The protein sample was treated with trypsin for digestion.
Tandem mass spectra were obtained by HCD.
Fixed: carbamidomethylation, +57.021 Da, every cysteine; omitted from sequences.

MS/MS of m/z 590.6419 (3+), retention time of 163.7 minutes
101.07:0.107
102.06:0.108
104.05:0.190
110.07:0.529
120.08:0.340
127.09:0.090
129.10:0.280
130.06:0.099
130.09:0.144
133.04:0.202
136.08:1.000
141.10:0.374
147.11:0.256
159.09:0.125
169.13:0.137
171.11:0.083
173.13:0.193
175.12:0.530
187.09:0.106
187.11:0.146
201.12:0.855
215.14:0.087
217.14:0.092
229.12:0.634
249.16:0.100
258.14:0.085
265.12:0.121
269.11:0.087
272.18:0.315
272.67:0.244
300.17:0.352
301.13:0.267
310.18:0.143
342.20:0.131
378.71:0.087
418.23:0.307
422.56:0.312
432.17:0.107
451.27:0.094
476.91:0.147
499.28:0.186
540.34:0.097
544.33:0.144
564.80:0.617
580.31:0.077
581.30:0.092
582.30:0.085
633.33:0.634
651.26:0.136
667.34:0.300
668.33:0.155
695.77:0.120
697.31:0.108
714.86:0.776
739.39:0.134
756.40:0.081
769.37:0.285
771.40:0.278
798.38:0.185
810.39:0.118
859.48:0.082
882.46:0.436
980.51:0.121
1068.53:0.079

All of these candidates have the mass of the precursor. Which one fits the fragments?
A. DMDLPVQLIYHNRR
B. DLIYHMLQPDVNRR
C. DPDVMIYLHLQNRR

Best fit: B

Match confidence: secure
Peak assignments: 101.07 -> Imm-Q, 104.05 -> Imm-M, 110.07 -> Imm-H, 136.08 -> Imm-Y, 175.12 -> y1, 201.12 -> a2, 229.12 -> b2, 269.11 -> internal HM, 272.67 -> y4²⁺, 301.13 -> internal YH, 342.20 -> b3, 378.71 -> y6²⁺, 432.17 -> internal YHM, 476.91 -> y11³⁺, 499.28 -> y8²⁺, 544.33 -> y4, 564.80 -> y9²⁺, 582.30 -> internal PDVNR, 633.33 -> y10²⁺, 714.86 -> y11²⁺, 739.39 -> y6-NH3, 771.40 -> y12²⁺